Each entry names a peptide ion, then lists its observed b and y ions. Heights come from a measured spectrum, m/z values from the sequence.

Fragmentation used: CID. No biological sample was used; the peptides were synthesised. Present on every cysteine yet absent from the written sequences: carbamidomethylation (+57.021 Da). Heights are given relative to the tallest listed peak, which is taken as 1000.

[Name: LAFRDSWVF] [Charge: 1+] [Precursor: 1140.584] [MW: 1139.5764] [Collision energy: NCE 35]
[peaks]
488.2980 | 170 b4+
603.3250 | 450 b5+
690.3569 | 120 b6+
809.3940 | 130 y6+
876.4363 | 310 b7+
956.4625 | 140 y7+
975.5047 | 1000 b8+
1027.4996 | 50 y8+

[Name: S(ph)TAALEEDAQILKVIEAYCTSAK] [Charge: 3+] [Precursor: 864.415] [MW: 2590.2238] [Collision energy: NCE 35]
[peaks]
305.1819 | 20 y3+
406.2296 | 10 y4+
411.1275 | 20 b4+
566.2603 | 30 y5+
635.3290 | 60 y11++
691.8710 | 30 y12++
725.8449 | 20 b13++
729.3236 | 140 y6+
748.4131 | 30 y13++
775.3791 | 60 b14++
782.2968 | 30 b7+
800.3607 | 90 y7+
812.4424 | 30 y14++
831.9211 | 1000 b15++
847.9609 | 80 y15++
896.4424 | 20 b16++
897.3237 | 20 b8+
905.4744 | 50 y16++
929.4033 | 160 y8+
931.9610 | 30 b17++
968.3608 | 10 b9+
969.9957 | 120 y17++
1013.4927 | 20 b18++
1034.5170 | 220 y18++
1042.4874 | 50 y9+
1091.0590 | 180 y19++
1093.5079 | 20 b19++
1126.5776 | 100 y20++
1141.5558 | 40 y10+
1144.0319 | 20 b20++
1162.0962 | 50 y21++
1187.5479 | 20 b21++
1223.0664 | 20 b22++
1322.5875 | 20 b12+

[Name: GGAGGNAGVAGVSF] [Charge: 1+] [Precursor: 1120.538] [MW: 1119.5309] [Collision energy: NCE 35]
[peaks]
480.2453 | 20 y5+
485.2103 | 20 b7+
542.2318 | 40 b8+
579.3137 | 20 y6+
636.3351 | 40 y7+
641.3002 | 120 b9+
707.3723 | 120 y8+
712.3373 | 120 b10+
769.3588 | 210 b11+
821.4152 | 60 y9+
868.4272 | 1000 b12+
878.4366 | 10 y10+
935.4581 | 170 y11+
955.4592 | 610 b13+
1006.4952 | 70 y12+
1063.5167 | 160 y13+

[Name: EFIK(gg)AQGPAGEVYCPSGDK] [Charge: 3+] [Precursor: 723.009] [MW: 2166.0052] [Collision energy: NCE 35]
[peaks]
277.1183 | 60 b2+
316.6738 | 20 b4++
319.1612 | 20 y3+
332.1420 | 30 y6++
390.2024 | 50 b3+
406.1932 | 20 y4+
413.6736 | 190 y7++
416.2216 | 10 b6++
463.2078 | 120 y8++
493.2587 | 20 b8++
503.2460 | 450 y5+
527.7291 | 30 y9++
528.7773 | 40 b9++
556.2399 | 140 y10++
557.2880 | 50 b10++
591.7584 | 30 y11++
621.8093 | 150 b11++
632.3402 | 100 b4+
640.2848 | 570 y12++
663.2767 | 650 y6+
668.7955 | 870 y13++
671.3435 | 150 b12++
703.3774 | 70 b5+
732.8248 | 110 y14++
752.8752 | 70 b13++
768.3434 | 900 y15++
826.3400 | 1000 y7+
831.4359 | 140 b6+
832.8905 | 90 b14++
881.4169 | 30 b15++
888.4574 | 90 b7+
889.4124 | 330 y16++
924.9329 | 20 b16++
925.4084 | 400 y8+
945.9543 | 480 y17++
953.4436 | 50 b17++
1010.9571 | 20 b18++
1019.4886 | 40 y18++
1054.4509 | 90 y9+
1056.5472 | 40 b9+
1111.4724 | 170 y10+
1113.5687 | 40 b10+
1182.5095 | 20 y11+
1242.6113 | 10 b11+
1279.5624 | 20 y12+
1336.5837 | 10 y13+
1341.6797 | 10 b12+

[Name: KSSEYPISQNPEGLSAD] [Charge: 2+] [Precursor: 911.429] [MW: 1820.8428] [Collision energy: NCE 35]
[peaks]
292.1139 | 40 y3+
405.1980 | 30 y4+
432.2089 | 80 b4+
462.2195 | 50 y5+
567.7749 | 10 b10++
591.2620 | 30 y6+
595.2722 | 850 b5+
616.3013 | 10 b11++
680.8226 | 20 b12++
688.3148 | 680 y7+
692.3250 | 50 b6+
709.3333 | 90 b13++
765.8754 | 720 b14++
802.3577 | 390 y8+
805.4091 | 810 b7+
809.3914 | 450 b15++
844.9099 | 550 b16++
892.4411 | 140 b8+
930.4163 | 80 y9+
1017.4484 | 560 y10+
1020.4996 | 410 b9+
1130.5323 | 30 y11+
1134.5426 | 580 b10+
1227.5852 | 1000 y12+
1231.5953 | 30 b11+
1360.6379 | 170 b12+
1390.6486 | 130 y13+
1417.6594 | 80 b13+
1530.7434 | 160 b14+
1606.7231 | 20 y15+

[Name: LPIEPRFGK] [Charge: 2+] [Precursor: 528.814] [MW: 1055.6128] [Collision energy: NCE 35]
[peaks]
211.1441 | 70 b2+
324.2282 | 20 b3+
423.7452 | 100 y7++
453.2708 | 140 b4+
472.2716 | 1000 y8++
507.3038 | 20 y4+
604.3566 | 320 y5+
733.3992 | 170 y6+
846.4832 | 200 y7+
910.5145 | 10 b8+
943.5359 | 30 y8+

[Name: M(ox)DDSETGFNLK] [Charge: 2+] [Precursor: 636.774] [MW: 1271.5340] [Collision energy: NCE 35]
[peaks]
260.1969 | 68 y2+
263.0696 | 227 b2+
374.2398 | 364 y3+
378.0966 | 364 b3+
465.1286 | 182 b4+
521.3082 | 227 y4+
578.3297 | 818 y5+
594.1712 | 432 b5+
679.3774 | 1000 y6+
695.2189 | 227 b6+
752.2404 | 68 b7+
808.4199 | 432 y7+
895.4520 | 773 y8+
899.3087 | 159 b8+
1010.4789 | 523 y9+
1013.3517 | 114 b9+
1125.5059 | 159 y10+
1126.4358 | 227 b10+

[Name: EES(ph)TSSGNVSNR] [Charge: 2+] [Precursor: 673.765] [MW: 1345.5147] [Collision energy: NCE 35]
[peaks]
259.0925 | 70 b2+
289.1619 | 110 y2+
376.1939 | 1000 y3+
410.6990 | 110 y8++
475.2623 | 290 y4+
527.1385 | 100 b4+
544.7220 | 230 y10++
589.3052 | 250 y5+
609.2433 | 80 y11++
646.3267 | 480 y6+
733.3588 | 150 y7+
872.2670 | 20 b8+
971.3354 | 80 b9+
1058.3674 | 20 b10+
1088.4368 | 130 y10+

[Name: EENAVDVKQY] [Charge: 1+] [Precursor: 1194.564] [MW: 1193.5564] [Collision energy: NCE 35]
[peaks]
438.2347 | 360 y3+
444.1725 | 40 b4+
537.3031 | 430 y4+
543.2409 | 100 b5+
652.3301 | 330 y5+
658.2679 | 240 b6+
751.3985 | 80 y6+
757.3363 | 420 b7+
822.4356 | 60 y7+
885.4312 | 100 b8+
936.4785 | 160 y8+
1013.4898 | 1000 b9+
1065.5211 | 70 y9+

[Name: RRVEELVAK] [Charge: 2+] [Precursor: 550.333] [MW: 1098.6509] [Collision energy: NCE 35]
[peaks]
218.1499 | 95 y2+
271.1639 | 95 b4++
335.6852 | 286 b5++
392.2272 | 333 b6++
412.2779 | 95 b3+
430.3024 | 143 y4+
441.7614 | 810 b7++
472.2822 | 48 y8++
477.2800 | 524 b8++
541.3205 | 1000 b4+
559.3450 | 95 y5+
670.3631 | 95 b5+
783.4471 | 48 b6+
882.5156 | 95 b7+
953.5527 | 48 b8+

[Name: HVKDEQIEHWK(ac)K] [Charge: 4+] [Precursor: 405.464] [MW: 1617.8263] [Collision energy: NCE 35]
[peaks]
147.1128 | 40 y1+
159.1128 | 100 y2++
237.1346 | 240 b2+
240.6319 | 290 b4++
252.1525 | 80 y3++
294.8326 | 10 y6+++
305.1532 | 90 b5++
317.2183 | 350 y2+
320.6819 | 380 y4++
337.5188 | 20 y7+++
365.2296 | 40 b3+
369.1825 | 110 b6++
372.8526 | 860 b9+++
380.5330 | 20 y8+++
385.2032 | 50 y5++
425.7245 | 110 b7++
434.8790 | 100 b10+++
441.7452 | 260 y6++
461.5736 | 170 y10+++
480.2565 | 60 b4+
490.2458 | 430 b8++
491.5809 | 290 b11+++
494.5964 | 490 y11+++
503.2976 | 1000 y3+
505.7745 | 90 y7++
558.7753 | 480 b9++
570.2958 | 120 y8++
609.2991 | 40 b5+
627.8093 | 180 y9++
640.3566 | 140 y4+
651.8149 | 80 b10++
691.8568 | 50 y10++
737.3577 | 30 b6+
769.3992 | 40 y5+
882.4832 | 20 y6+
979.4843 | 40 b8+